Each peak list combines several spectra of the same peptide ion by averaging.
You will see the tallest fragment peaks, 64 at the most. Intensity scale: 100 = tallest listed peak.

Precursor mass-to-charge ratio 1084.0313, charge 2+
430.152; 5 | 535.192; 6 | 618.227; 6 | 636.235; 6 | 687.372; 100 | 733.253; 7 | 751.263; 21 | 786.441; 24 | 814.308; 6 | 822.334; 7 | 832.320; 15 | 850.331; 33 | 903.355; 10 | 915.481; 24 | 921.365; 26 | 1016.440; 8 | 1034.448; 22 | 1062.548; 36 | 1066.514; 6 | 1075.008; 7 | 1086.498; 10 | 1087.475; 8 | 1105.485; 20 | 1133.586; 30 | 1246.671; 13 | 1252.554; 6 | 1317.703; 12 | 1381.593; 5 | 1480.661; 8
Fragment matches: 687.372 (y6); 786.441 (y7); 915.481 (y8); 1062.548 (y9); 1133.586 (y10); 1246.671 (y11); 1317.703 (y12); 535.192 (b6); 636.235 (b7); 751.263 (b8); 850.331 (b9); 921.365 (b10); 1034.448 (b11); 1105.485 (b12); 1252.554 (b13); 1381.593 (b14); 1480.661 (b15); 430.152 (b5-H2O); 618.227 (b7-H2O); 733.253 (b8-H2O); 832.320 (b9-H2O); 903.355 (b10-H2O); 1016.440 (b11-H2O); 1087.475 (b12-H2O); 822.334 (a9); 1075.008 (p-H2O++)
Peptide: SADSSSTDVALAFEVPSGWLK
Confidence in the match: very strong, 99%
Other possibilities: none
Calculated monoisotopic mass: 2166.0481 Da; Bond coverage: 10 of 20

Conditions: Sample: Zea mays. Fragment ions were generated by CID.